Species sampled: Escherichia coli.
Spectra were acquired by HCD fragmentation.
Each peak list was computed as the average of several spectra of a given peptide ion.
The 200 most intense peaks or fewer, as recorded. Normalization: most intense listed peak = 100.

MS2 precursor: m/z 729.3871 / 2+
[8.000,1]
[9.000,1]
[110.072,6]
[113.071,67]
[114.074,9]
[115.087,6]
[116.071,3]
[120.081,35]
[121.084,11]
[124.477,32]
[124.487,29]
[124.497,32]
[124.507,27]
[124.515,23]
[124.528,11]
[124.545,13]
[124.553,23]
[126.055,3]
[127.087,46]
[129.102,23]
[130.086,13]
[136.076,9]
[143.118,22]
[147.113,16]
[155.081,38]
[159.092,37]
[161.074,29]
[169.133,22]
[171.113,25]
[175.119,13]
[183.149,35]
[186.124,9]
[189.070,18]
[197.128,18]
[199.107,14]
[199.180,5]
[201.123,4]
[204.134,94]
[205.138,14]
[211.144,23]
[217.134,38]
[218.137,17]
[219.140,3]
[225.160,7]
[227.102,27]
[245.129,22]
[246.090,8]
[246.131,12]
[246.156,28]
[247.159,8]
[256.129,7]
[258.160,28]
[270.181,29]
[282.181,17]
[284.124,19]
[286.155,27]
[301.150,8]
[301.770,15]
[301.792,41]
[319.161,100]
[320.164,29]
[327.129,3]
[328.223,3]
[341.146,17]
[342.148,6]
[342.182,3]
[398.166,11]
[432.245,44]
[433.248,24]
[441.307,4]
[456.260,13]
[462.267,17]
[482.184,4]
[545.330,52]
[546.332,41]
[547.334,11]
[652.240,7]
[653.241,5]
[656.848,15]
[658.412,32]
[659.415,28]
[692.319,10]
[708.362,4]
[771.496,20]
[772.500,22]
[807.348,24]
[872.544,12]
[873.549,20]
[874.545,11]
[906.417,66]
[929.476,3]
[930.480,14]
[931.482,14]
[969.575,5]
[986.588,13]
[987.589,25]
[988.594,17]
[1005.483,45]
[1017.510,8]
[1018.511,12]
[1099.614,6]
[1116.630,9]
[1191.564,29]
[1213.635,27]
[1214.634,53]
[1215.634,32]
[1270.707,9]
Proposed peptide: GMGPENTLILIDGK
Assignment confidence: 99%
Runners-up: -
PTMs: none; Elemental formula: C63H108N16O21S; Intensity explained: 29%
Explained peaks: 147.113 = y1 | 204.134 = y2 | 319.161 = y3 | 432.245 = y4 | 545.330 = y5 | 658.412 = y6 | 771.496 = y7 | 872.544 = y8 | 986.588 = y9 | 189.070 = b2 | 246.090 = b3 | 129.102 = y1-H2O | 130.086 = y1-NH3 | 186.124 = y2-H2O | 301.150 = y3-H2O | 161.074 = a2 | 284.124 = int(GPE) | 328.223 = int(TLI) | 341.146 = int(PEN) | 398.166 = int(GPEN) | 441.307 = int(TLIL) | 205.138 = y2 M+1 | 320.164 = y3 M+1 | 342.148 = int(PEN) M+1 | 433.248 = y4 M+1 | 659.415 = y6 M+1